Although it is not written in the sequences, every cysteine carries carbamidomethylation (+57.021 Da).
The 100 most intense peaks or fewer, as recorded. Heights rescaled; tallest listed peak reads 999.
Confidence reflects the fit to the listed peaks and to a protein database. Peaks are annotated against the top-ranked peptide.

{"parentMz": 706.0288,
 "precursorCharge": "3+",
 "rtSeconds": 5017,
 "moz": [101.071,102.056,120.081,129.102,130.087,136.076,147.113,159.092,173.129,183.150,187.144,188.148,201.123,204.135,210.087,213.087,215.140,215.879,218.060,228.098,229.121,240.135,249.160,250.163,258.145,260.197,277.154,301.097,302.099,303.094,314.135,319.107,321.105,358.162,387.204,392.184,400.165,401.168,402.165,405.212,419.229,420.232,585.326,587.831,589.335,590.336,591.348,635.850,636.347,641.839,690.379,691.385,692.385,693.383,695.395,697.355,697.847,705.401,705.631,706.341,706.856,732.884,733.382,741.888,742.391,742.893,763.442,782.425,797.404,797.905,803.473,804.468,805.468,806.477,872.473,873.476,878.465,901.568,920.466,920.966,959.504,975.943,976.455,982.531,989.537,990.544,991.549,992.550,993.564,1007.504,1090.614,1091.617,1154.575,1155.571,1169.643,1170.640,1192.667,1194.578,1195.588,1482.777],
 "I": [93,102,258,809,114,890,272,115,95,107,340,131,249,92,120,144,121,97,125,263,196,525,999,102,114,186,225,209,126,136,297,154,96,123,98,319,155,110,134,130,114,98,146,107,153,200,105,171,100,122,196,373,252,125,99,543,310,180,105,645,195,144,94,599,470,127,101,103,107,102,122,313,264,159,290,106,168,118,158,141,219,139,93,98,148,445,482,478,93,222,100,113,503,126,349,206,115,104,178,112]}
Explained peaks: 147.113 is y_1+ +K, 872.473 is y_7+, 959.504 is y_8+ +S, 1169.643 is y_10+ +PL, 585.326 is y_10++, 635.850 is y_11++ +T, 1482.777 is y_13+ +PD, 741.888 is y_13++, 920.466 is y_16++ +DLE, 277.154 is b_2+ +YI, 392.184 is b_3+ +D, 129.102 is y_1-H2O+, 130.087 is y_1-NH3+, 258.145 is y_2-H2O+, 732.884 is y_13-H2O++, 797.404 is y_14-H2O++, 249.160 is a_2+, 314.135 is PDT internal, 358.162 is DLE internal, 102.056 is imm(E), 136.076 is imm(Y), 250.163 is a_2+ isotope, 636.347 is y_11++ isotope, 733.382 is y_13-H2O++ isotope, 742.391 is y_13++ isotope, 742.893 is y_13++ 2nd isotope, 797.905 is y_14-H2O++ isotope, 873.476 is y_7+ isotope, 920.966 is y_16++ isotope, 1170.640 is y_10+ isotope
Candidates, best first:
  YIDLEPDTPLSPEELKEK [99%]
Monoisotopic mass: 2115.0623 Da; Error: +1.1 ppm; Bonds covered: 8 of 17; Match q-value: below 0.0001; Order not fixed by the main ion series: Y1-I2, L4-E5, P6-D7, P9-L10, P12-E17

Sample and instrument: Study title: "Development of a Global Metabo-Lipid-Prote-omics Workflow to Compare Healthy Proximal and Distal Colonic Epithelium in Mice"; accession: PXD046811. Sample source (organism): Mus musculus. Conditions of this sample: genotype: wild type; health: healthy. Digestion enzyme: trypsin. The instrument was Q Exactive HF-X, and the fragmentation method was HCD.